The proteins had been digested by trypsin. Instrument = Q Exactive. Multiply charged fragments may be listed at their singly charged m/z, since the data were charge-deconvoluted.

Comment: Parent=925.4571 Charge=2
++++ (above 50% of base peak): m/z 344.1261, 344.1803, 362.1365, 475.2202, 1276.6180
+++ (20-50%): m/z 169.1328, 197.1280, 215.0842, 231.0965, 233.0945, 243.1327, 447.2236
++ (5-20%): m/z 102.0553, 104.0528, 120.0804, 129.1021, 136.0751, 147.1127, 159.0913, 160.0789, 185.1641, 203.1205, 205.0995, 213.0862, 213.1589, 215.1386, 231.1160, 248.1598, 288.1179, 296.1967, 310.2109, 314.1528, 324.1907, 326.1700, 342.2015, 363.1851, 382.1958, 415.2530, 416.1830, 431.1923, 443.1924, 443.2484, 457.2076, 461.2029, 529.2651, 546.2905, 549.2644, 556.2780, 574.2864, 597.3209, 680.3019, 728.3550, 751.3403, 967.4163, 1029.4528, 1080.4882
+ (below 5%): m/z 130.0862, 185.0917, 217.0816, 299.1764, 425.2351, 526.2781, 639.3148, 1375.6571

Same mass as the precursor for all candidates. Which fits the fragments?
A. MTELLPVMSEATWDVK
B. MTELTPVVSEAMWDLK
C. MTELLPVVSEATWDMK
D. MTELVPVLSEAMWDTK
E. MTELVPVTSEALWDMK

Option: D; peptide: MTELVPVLSEAMWDTK.

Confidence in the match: almost certain
Fragment assignments: 1276.62 = y11, 362.14 = b3, 344.13 = b3-H2O, 475.22 = b4, 344.18 = internal TEL, 215.08 = b2-H2O, 233.09 = b2, 447.22 = a4, 243.13 = internal EL, 197.13 = internal VP, 231.10 = internal TE, 169.13 = internal VP-CO, 457.21 = b4-H2O, 248.16 = y2, 104.05 = Imm-M, 549.26 = y4, 443.25 = internal TELV, 205.10 = a2, 213.16 = internal LV, 751.34 = y6, 1080.49 = y9, 967.42 = y8, 310.21 = internal LVP, 342.20 = internal ELV, 597.32 = internal PVLSEA, 102.06 = Imm-E, 680.30 = y5, 546.29 = a5, 159.09 = Imm-W, 326.17 = internal TEL-H2O, 363.19 = y3, 215.14 = internal EL-CO, 185.16 = internal LV-CO, 213.09 = internal TE-H2O, 129.10 = y1-H2O, 556.28 = b5-H2O, 288.12 = internal SEA, 147.11 = y1, 324.19 = internal ELV-H2O, 296.20 = internal VPV, 574.29 = b5, 217.08 = internal SE, 130.09 = y1-NH3